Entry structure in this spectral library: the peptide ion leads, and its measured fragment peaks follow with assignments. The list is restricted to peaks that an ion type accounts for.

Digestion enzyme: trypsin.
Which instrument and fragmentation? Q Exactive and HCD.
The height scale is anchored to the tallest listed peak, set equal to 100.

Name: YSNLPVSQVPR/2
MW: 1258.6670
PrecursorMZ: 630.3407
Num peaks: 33
87.056 43 imm. N
136.076 50 imm. Y
169.133 5 int. PV-CO
175.119 7 y1+
197.128 4 int. PV
200.139 15 int. NL-CO
202.082 7 int. SN
216.098 2 int. SQ
223.107 8 a2+
228.134 3 int. NL
233.092 4 b2-H2O+
251.102 7 b2+
255.144 5 y2-NH3+
272.171 10 y2+
315.165 5 int. SNL
337.150 2 a3+
347.134 12 b3-H2O+
365.145 20 b3+
371.242 2 y3+
391.729 7 y7++
412.218 4 int. SNLP
450.234 6 a4+
478.229 3 b4+
499.297 2 y4+
511.287 5 int. PVSQV
586.330 10 y5+
685.398 7 y6+
764.440 2 y7-H2O+
765.426 2 y7-NH3+
782.450 100 y7+
895.534 6 y8+
1009.578 5 y9+
1096.609 3 y10+
How sure: 0.99

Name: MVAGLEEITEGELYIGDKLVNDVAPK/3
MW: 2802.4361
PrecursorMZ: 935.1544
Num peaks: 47
197.128 6 int. IT-H2O
203.121 100 a2+
215.139 8 int. IT
226.155 13 y2-H2O+
228.134 10 int. VAG
231.098 7 int. TE
231.116 47 b2+
242.149 17 int. AGL
243.133 11 int. LE
244.165 78 y2+
259.092 15 int. EE
297.192 5 y3-H2O+
300.155 12 int. GLE
302.153 13 b3+
315.202 27 y3+
329.145 5 int. VND
341.218 5 int. VAGL
359.174 16 b4+
371.192 11 int. AGLE
372.175 10 int. LEE
414.271 17 y4+
417.161 7 int. TEGE
429.197 9 int. GLEE
529.298 5 y5+
643.339 13 y6+
716.393 5 y13++
855.488 8 y8+
865.969 13 y16++
930.490 6 y17++
981.014 23 y18++
983.588 9 y9+
1037.556 9 y19++
1038.059 14 y19++ M+1
1098.615 5 y10+
1102.077 11 y20++
1155.636 32 y11+
1158.093 5 y21-NH3++
1166.598 13 y21++
1251.649 5 y23++
1252.153 11 y23++ M+1
1268.722 18 y12+
1287.171 7 y24++
1287.673 14 y24++ M+1
1431.783 17 y13+
1544.866 7 y14+
1730.933 10 y16+
1961.020 8 y18+
How sure: 0.99

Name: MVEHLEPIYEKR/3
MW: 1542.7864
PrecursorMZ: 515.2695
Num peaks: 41
110.071 29 imm. H
136.076 38 imm. Y
175.119 47 y1+
183.149 26 int. PI-CO
203.121 69 a2+
211.144 8 int. PI
215.139 16 int. LE-CO
223.155 8 int. HL-CO
231.116 14 b2+
243.134 7 int. LE
249.098 23 int. EH-H2O
251.150 17 int. HL
267.108 30 int. EH
286.187 7 y2-NH3+
298.163 14 y4++
303.213 55 y2+
362.182 18 int. EHL-H2O
366.177 17 int. VEH
370.175 8 b6++
380.192 23 int. EHL
403.231 20 y6++
418.701 9 b7++
432.256 27 y3+
458.748 5 y7-H2O++
469.222 6 a4+
497.217 16 b4+
509.235 11 int. EHLE
578.293 4 y4-NH3+
582.307 6 a5+
592.824 13 y9++
595.319 100 y4+
610.301 15 b5+
648.335 4 y10-H2O++
706.879 5 y11++
707.382 6 y11++ M+1
708.403 19 y5+
739.343 36 b6+
805.455 60 y6+
836.397 9 b7+
934.497 20 y7+
1047.581 18 y8+
How sure: 0.99